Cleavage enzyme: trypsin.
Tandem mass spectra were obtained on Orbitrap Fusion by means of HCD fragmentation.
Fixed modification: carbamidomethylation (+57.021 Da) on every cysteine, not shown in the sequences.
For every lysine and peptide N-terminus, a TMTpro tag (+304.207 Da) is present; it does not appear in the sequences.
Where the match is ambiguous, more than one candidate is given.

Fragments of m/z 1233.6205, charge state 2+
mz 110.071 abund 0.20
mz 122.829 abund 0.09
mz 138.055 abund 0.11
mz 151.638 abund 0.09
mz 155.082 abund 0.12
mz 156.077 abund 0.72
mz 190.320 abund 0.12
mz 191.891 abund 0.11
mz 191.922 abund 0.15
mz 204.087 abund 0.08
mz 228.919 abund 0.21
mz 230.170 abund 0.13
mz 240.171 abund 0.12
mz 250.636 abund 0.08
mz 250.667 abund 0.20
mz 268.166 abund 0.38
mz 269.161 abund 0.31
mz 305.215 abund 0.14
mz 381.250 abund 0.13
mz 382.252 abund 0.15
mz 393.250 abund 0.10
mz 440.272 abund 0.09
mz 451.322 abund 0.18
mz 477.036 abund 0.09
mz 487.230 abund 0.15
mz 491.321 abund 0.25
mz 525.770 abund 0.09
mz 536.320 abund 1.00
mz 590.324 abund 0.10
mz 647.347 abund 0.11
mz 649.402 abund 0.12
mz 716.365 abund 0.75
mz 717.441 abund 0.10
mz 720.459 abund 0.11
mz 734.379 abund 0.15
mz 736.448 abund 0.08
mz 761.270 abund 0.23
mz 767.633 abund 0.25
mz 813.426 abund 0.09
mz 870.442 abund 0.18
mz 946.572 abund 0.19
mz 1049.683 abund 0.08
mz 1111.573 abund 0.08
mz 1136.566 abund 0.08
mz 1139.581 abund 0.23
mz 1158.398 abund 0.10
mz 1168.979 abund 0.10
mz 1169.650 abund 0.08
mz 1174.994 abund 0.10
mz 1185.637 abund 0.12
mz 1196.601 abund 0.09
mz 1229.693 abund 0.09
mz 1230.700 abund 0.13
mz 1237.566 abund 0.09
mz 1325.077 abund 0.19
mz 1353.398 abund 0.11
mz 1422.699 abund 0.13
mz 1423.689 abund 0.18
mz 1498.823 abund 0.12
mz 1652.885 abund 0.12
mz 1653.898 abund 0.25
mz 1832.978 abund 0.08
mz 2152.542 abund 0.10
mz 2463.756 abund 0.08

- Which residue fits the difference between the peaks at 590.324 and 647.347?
  Here the gap is 57.023, a match for glycine (G) with its residue mass of 57.021.

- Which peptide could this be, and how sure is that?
  GGGGGGS(ph)PGPTAGPEPLSLPGILH (95%)

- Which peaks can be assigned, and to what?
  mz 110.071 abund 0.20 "Imm-H"
mz 122.829 abund 0.09 "?"
mz 138.055 abund 0.11 "?"
mz 151.638 abund 0.09 "?"
mz 155.082 abund 0.12 "internal-PG"
mz 156.077 abund 0.72 "y1"
mz 190.320 abund 0.12 "?"
mz 191.891 abund 0.11 "?"
mz 191.922 abund 0.15 "?"
mz 204.087 abund 0.08 "?"
mz 228.919 abund 0.21 "?"
mz 230.170 abund 0.13 "?"
mz 240.171 abund 0.12 "?"
mz 250.636 abund 0.08 "?"
mz 250.667 abund 0.20 "?"
mz 268.166 abund 0.38 "internal-LPG"
mz 269.161 abund 0.31 "y2"
mz 305.215 abund 0.14 "whole tag"
mz 381.250 abund 0.13 "internal-LPGI"
mz 382.252 abund 0.15 "y3"
mz 393.250 abund 0.10 "?"
mz 440.272 abund 0.09 "?"
mz 451.322 abund 0.18 "?"
mz 477.036 abund 0.09 "?"
mz 487.230 abund 0.15 "?"
mz 491.321 abund 0.25 "?"
mz 525.770 abund 0.09 "?"
mz 536.320 abund 1.00 "y5"
mz 590.324 abund 0.10 "b5"
mz 647.347 abund 0.11 "b6"
mz 649.402 abund 0.12 "y6"
mz 716.365 abund 0.75 "b7-H3PO4"
mz 717.441 abund 0.10 "?"
mz 720.459 abund 0.11 "?"
mz 734.379 abund 0.15 "?"
mz 736.448 abund 0.08 "y7"
mz 761.270 abund 0.23 "?"
mz 767.633 abund 0.25 "?"
mz 813.426 abund 0.09 "b8-H3PO4"
mz 870.442 abund 0.18 "b9-H3PO4"
mz 946.572 abund 0.19 "y9"
mz 1049.683 abund 0.08 "?"
mz 1111.573 abund 0.08 "?"
mz 1136.566 abund 0.08 "?"
mz 1139.581 abund 0.23 "b12-H3PO4"
mz 1158.398 abund 0.10 "?"
mz 1168.979 abund 0.10 "?"
mz 1169.650 abund 0.08 "?"
mz 1174.994 abund 0.10 "?"
mz 1185.637 abund 0.12 "?"
mz 1196.601 abund 0.09 "b13-H3PO4"
mz 1229.693 abund 0.09 "y12"
mz 1230.700 abund 0.13 "y12 M+1"
mz 1237.566 abund 0.09 "b12"
mz 1325.077 abund 0.19 "?"
mz 1353.398 abund 0.11 "?"
mz 1422.699 abund 0.13 "b15-H3PO4"
mz 1423.689 abund 0.18 "?"
mz 1498.823 abund 0.12 "y15"
mz 1652.885 abund 0.12 "y17"
mz 1653.898 abund 0.25 "?"
mz 1832.978 abund 0.08 "b19-H3PO4"
mz 2152.542 abund 0.10 "?"
mz 2463.756 abund 0.08 "?"

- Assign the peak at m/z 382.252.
  m/z 382.252 represents y3, namely the last 3 residues (ILH), charge 1+.